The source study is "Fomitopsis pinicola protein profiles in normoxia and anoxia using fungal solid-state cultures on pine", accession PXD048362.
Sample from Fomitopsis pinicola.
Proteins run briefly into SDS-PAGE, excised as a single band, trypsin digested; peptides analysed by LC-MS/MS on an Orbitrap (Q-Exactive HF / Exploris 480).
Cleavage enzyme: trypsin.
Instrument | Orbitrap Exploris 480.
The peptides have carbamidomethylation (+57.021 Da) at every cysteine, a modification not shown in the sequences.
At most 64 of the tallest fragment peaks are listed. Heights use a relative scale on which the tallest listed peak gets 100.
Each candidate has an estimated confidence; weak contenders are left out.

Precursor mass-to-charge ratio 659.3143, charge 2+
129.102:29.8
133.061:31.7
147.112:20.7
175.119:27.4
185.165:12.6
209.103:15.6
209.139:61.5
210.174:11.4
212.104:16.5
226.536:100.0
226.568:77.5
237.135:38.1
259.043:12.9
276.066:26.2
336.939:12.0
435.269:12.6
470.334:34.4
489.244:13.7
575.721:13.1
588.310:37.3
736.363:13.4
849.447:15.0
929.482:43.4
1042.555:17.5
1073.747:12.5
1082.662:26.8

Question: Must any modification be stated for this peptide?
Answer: No, nothing to report.

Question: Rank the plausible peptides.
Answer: {"DCLNNIVNAER": 0.99}

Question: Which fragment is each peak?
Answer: 929.482 -> y8, 588.310 -> y5, 175.119 -> y1, 276.066 -> b2, 1042.555 -> y9, 489.244 -> y4

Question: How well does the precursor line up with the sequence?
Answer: Calculated m/z: 659.3144; error: -0.2 ppm.

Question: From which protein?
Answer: Ribosomal protein S8 (DAEQUDRAFT_733418, A0A165L044, Daedalea quercina), residues 9 to 19 (shared; other genes: 1).